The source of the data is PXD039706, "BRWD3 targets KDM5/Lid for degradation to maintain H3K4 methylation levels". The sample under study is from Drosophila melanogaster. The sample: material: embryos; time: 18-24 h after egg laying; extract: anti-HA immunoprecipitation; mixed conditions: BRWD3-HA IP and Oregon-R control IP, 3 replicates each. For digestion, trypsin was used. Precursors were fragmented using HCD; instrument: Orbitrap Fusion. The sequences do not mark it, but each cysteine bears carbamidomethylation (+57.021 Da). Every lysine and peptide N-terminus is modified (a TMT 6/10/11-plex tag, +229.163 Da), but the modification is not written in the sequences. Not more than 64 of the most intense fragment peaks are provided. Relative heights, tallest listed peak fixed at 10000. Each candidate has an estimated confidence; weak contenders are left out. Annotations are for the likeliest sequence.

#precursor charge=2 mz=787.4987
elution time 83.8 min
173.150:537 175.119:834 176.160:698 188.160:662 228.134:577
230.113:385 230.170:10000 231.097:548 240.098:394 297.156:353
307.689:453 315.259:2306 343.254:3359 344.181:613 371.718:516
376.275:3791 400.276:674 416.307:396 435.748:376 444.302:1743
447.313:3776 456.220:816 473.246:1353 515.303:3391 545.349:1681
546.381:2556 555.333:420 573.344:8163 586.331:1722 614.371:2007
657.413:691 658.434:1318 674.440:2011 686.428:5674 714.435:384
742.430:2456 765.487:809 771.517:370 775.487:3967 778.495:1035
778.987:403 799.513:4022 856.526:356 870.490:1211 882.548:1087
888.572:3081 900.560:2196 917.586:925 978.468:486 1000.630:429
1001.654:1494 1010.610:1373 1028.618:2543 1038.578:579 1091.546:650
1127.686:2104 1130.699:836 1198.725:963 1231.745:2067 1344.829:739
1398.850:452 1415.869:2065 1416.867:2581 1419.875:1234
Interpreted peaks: 376.275 y1 +K | 447.313 y2 +A | 546.381 y3 +V | 674.440 y4 +Q | 775.487 y5 +T | 888.572 y6 +L | 1001.654 y7 +I | 1130.699 y8 +E | 1231.745 y9 +T | 343.254 b1 +L | 444.302 b2 +T | 573.344 b3 +E | 686.428 b4 +I | 799.513 b5 +L | 900.560 b6 +T | 1028.618 b7 +Q | 1127.686 b8 +V | 1198.725 b9 +A | 657.413 y4-NH3 | 555.333 b3-H2O | 882.548 b6-H2O | 1010.610 b7-H2O | 315.259 a1 | 416.307 a2 | 545.349 a3 | 658.434 a4 | 771.517 a5 | 1000.630 a7 | 778.495 prec-H2O^2 | 778.987 prec-NH3^2 | 228.134 internal QV | 230.113 internal TQ | 231.097 internal TE | 344.181 internal TEI | 230.170 whole tag
ID: LTEILTQVAK
Posterior probability: 99%
Chemical formula: C66[13C]8H130N14[15N]2O20
Calculated monoisotopic mass: 1572.9856 Da
Mass error: -1.8 ppm
Intensity explained: 72%
Backbone bonds with an ion: 9 of 9
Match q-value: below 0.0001
Protein's organism: Drosophila melanogaster
Neutral mass: 1572.983 Da